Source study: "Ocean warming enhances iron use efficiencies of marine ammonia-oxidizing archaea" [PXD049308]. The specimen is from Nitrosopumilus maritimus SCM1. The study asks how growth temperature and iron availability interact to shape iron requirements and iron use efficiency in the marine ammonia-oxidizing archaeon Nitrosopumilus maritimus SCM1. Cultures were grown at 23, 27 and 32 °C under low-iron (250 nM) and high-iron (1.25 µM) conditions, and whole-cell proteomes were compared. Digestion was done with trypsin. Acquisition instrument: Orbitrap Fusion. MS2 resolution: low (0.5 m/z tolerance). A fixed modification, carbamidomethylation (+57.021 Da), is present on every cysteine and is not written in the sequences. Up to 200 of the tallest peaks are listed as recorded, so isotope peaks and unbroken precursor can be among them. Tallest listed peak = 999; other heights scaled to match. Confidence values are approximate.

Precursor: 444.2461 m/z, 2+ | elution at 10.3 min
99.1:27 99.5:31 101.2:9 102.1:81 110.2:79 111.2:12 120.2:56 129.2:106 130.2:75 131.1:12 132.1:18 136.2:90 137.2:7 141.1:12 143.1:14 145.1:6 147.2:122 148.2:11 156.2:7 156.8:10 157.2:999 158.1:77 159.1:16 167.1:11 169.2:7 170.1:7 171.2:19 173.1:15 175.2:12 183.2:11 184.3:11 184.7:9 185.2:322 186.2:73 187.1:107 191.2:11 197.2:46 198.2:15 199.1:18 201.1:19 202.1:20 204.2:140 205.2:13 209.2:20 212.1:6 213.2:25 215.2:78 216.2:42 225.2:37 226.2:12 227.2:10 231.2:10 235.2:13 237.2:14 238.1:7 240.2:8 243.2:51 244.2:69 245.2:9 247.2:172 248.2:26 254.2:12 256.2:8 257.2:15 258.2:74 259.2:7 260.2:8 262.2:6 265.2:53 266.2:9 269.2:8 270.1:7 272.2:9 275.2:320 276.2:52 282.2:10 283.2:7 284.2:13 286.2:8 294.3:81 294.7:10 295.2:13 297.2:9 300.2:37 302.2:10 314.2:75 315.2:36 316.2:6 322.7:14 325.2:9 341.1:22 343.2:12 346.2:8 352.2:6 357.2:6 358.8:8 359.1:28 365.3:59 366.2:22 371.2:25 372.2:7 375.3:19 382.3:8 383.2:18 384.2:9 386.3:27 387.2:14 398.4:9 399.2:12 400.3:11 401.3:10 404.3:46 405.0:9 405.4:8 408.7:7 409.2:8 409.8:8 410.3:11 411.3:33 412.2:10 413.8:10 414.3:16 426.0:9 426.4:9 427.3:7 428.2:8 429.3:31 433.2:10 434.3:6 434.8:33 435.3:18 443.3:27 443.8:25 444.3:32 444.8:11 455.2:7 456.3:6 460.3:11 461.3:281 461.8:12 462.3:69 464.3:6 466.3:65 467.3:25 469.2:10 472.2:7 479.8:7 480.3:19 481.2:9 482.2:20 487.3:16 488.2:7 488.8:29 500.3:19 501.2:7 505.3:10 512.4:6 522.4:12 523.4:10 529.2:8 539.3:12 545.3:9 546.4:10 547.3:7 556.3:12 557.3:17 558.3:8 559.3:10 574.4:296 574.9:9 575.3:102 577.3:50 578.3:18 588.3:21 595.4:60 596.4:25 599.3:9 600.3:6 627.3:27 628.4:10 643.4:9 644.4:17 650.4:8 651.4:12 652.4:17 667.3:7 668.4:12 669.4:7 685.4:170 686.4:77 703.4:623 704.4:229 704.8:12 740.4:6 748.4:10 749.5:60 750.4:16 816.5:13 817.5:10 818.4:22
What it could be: {"AIELGEAGK": "99%"}
PTMs: none; Calculated monoisotopic mass: 886.4760 Da; Mass error: +1.9 ppm; Matched intensity: 53%; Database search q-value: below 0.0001; From protein: pyruvate, phosphate dikinase (Nmar_0951, A9A2D6); Location: 417-425; Organism: Nitrosopumilus maritimus; Stretches of unproven order: A1-I2
Ions assigned:
147.2,y1 +K
204.2,y2 +G
275.2,y3 +A
404.3,y4 +E
461.3,y5 +G
574.4,y6 +L
703.4,y7 +E
185.2,b2 +AI
314.2,b3 +E
129.2,y1-H2O
187.1,y2-NH3
258.2,y3-NH3
386.3,y4-H2O
685.4,y7-H2O
466.3,b5-H2O
595.4,b6-H2O
157.2,a2
467.3,b5-H2O 13C
596.4,b6-H2O 13C
704.4,y7 13C